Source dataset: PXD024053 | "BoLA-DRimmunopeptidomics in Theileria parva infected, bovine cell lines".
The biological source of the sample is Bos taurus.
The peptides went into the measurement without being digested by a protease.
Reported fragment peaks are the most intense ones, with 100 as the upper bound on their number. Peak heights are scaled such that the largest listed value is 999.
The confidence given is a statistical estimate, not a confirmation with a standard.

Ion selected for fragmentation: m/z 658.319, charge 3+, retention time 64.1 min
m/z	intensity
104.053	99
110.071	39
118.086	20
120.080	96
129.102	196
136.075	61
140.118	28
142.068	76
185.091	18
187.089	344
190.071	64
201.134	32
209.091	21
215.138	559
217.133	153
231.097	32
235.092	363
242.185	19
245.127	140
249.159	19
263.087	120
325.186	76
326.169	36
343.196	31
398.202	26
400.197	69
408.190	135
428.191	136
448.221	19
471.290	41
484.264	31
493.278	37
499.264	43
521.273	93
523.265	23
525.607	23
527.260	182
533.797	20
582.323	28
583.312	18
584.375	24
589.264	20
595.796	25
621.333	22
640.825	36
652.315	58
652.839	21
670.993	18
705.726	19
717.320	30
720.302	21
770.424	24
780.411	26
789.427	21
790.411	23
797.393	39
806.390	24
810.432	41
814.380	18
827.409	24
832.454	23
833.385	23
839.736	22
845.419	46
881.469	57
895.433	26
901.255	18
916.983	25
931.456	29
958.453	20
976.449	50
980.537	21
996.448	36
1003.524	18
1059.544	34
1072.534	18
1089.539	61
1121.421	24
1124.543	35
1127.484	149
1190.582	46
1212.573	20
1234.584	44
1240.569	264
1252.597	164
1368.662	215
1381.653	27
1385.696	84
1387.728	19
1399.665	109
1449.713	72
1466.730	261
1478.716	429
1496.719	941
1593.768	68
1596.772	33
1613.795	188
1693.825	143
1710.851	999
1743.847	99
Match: MMPFYLMKDCEIKQPV (near certain)
Calculated monoisotopic mass: 1971.9331 Da; Cleavages seen: 11 of 15; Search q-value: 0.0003; Protein match: WW domain binding protein 2 (WBP2, E1BGX4); Position in protein: 71-86; Organism: Bos taurus; Precursor neutral mass: 1971.935 Da; Order taken from the database: Y5-L6, D9-E11
Fragment annotation:
| m/z | ion |
|---|---|
| 118.086 | y1 |
| 215.138 | y2 |
| 343.196 | y3 |
| 471.290 | y4 |
| 584.375 | y5 |
| 931.456 | y8 |
| 1059.544 | y9 |
| 1190.582 | y10 |
| 595.796 | y10 2+ |
| 1466.730 | y12 |
| 1613.795 | y13 |
| 1710.851 | y14 |
| 263.087 | b2 |
| 325.186 | y3-H2O |
| 326.169 | y3-NH3 |
| 521.273 | y9-H2O 2+ |
| 1449.713 | y12-NH3 |
| 1596.772 | y13-NH3 |
| 1693.825 | y14-NH3 |
| 235.092 | a2 |
| 652.315 | precursor-H2O 3+ |
| 408.190 | PFY internal |
| 780.411 | PFYLMK internal |
| 104.053 | immonium M |
| 120.080 | immonium F |
| 136.075 | immonium Y |
Probable second peptide in the scan: SPDKKYIYVADILAHEI [z=3] - b2 185.091, y3 398.202, y5 582.323, y7 810.432, b7 832.454, y8 881.469, y9 980.537